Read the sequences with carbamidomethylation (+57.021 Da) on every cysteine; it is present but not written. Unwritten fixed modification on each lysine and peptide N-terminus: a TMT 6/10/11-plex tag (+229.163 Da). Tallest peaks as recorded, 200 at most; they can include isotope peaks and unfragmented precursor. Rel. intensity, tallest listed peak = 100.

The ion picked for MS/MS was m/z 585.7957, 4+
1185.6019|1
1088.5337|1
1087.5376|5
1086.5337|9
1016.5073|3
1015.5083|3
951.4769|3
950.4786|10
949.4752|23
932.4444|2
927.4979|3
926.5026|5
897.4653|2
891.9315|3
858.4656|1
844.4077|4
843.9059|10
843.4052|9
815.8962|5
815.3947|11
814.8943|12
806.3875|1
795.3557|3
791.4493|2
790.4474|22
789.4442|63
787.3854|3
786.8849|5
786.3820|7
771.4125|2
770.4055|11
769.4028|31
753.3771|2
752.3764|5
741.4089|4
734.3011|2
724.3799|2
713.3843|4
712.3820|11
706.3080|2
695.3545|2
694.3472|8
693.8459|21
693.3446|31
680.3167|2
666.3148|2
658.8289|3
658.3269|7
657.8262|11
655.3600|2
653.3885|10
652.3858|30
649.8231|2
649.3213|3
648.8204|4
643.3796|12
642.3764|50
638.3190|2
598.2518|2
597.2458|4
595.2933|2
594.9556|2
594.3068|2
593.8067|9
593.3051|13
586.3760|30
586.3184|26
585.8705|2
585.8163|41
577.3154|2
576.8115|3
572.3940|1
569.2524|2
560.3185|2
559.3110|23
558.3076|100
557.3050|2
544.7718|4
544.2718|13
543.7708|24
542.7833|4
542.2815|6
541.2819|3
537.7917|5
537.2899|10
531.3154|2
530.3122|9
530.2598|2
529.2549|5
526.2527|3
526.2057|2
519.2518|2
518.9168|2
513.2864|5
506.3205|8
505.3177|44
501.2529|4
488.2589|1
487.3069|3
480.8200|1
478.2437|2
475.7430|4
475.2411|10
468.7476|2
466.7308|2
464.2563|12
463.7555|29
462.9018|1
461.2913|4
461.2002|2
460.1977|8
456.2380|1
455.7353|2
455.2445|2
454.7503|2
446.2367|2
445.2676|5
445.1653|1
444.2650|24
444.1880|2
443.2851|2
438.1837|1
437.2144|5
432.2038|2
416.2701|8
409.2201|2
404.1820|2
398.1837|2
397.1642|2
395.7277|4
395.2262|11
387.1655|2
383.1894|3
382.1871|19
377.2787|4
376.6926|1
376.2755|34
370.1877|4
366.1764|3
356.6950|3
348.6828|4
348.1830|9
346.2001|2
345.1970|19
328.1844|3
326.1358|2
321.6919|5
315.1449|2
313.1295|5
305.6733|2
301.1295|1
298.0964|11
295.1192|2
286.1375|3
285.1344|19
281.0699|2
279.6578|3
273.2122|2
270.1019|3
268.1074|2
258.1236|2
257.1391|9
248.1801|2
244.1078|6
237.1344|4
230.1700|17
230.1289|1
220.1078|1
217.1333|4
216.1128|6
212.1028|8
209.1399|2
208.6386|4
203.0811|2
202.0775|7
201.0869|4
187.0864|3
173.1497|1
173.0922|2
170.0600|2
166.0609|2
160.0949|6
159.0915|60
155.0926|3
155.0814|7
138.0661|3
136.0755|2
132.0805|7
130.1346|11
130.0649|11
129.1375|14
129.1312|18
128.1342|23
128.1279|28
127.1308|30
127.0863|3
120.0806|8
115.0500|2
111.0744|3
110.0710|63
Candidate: DVNPGGWAEVHCHFEK
Probability: 0.99
Calculated mass: 2339.1523 Da
Error: +0.6 ppm
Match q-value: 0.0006
Protein match: Efflux RND transporter periplasmic adaptor subunit (EG352_07700, A0AAD0YUR8)
Residues: 272-287
Precursor neutral mass: 2339.154 Da
Order taken from the database: none
Marked peaks: 558.31 [b3] | 110.07 [Imm-H] | 789.44 [y4] | 159.09 [Imm-W] | 505.32 [y2] | 376.28 [y1] | 769.40 [b6] | 693.34 [y9²⁺] | 652.39 [y3] | 127.13 [reporter] | 128.13 [reporter] | 444.27 [b2] | 543.77 [y6²⁺] | 559.31 [b3 13C] | 128.13 [reporter] | 949.48 [y5] | 790.45 [y4 13C] | 693.85 [y9²⁺ 13C] | 345.20 [b1] | 285.13 [internal HF] | 129.13 [reporter] | 230.17 [whole tag] | 129.14 [reporter] | 593.31 [y7²⁺] | 544.27 [y6²⁺ 13C] | 814.89 [y11²⁺] | 130.13 [reporter] | 395.23 [y4²⁺] | 712.38 [b5] | 770.41 [b6 13C] | 298.10 [internal HC] | 657.83 [y8²⁺] | 815.39 [y11²⁺ 13C] | 950.48 [y5 13C] | 475.24 [y5²⁺] | 843.91 [y12²⁺ 13C] | 653.39 [y3 13C] | 257.14 [internal HF-CO] | 1086.53 [y6] | 530.31 [a3] | 593.81 [y7²⁺ 13C] | 843.41 [y12²⁺] | 416.27 [a2] | 694.35 [y9²⁺ 13C2] | 212.10 [internal NP] | 120.08 [Imm-F] | 506.32 [y2 13C] | 155.08 [internal PG] | 658.33 [y8²⁺ 13C] | 786.38 [y10²⁺] | 216.11 [internal GW-CO] | 244.11 [internal GW] | 160.09 [Imm-W 13C] | 815.90 [y11²⁺ 13C2] | 437.21 [internal AEVH] | 1087.54 [y6 13C] | 786.88 [y10²⁺ 13C] | 752.38 [b6-NH3] | 445.27 [b2 13C] | 648.82 [y8-H2O²⁺] | 201.09 [internal AE] | 377.28 [y1 13C] | 475.74 [y5²⁺ 13C] | 544.77 [y6²⁺ 13C2] | 844.41 [y12²⁺ 13C2] | 237.13 [internal VH] | 713.38 [b5 13C] | 741.41 [a6] | 395.73 [y4²⁺ 13C] | 366.18 [internal EVH] | 649.32 [y8-H2O²⁺ 13C] | 286.14 [internal HF 13C] | 487.31 [y2-H2O] | 787.39 [y10²⁺ 13C2] | 658.83 [y8²⁺ 13C2] | 541.28 [b3-NH3] | 111.07 [Imm-H 13C] | 127.09 [internal PG-CO] | 951.48 [y5 13C2] | 891.93 [y13²⁺] | 270.10 [internal HC-CO] | 209.14 [internal VH-CO] | 560.32 [b3 13C2] | 346.20 [b1 13C] | 771.41 [b6 13C2] | 397.16 [internal VHC] | 387.17 [internal WAE] | 655.36 [b4] | 115.05 [internal GG] | 791.45 [y4 13C2] | 173.09 [internal AE-CO] | 315.14 [internal GWA] | 466.73 [y5-NH3²⁺] | 932.44 [y5-NH3] | 258.12 [internal WA] | 398.18 [internal PGGW] | 594.31 [y7²⁺ 13C2] | 531.32 [a3 13C] | 595.29 [y13³⁺ 13C] | 444.19 [internal GWAE] | 649.82 [y8-H2O²⁺ 13C2] | 526.21 [internal EVHC] | 594.96 [y13³⁺] | 753.38 [b6-NH3 13C] | 1185.60 [y7] | 445.17 [internal CHF] | 806.39 [y11-NH3²⁺] | 230.13 [internal WA-CO] | 301.13 [internal GGW] | 1088.53 [y6 13C2]

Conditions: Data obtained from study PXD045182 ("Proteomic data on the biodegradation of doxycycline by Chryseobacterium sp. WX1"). Derived from Chryseobacterium sp. P567. Experimental condition: strain: WX1; material: cells; time: 24 h; medium: doxycycline degradation medium. Protease used: trypsin. Data were collected with HCD fragmentation on Orbitrap Exploris 480.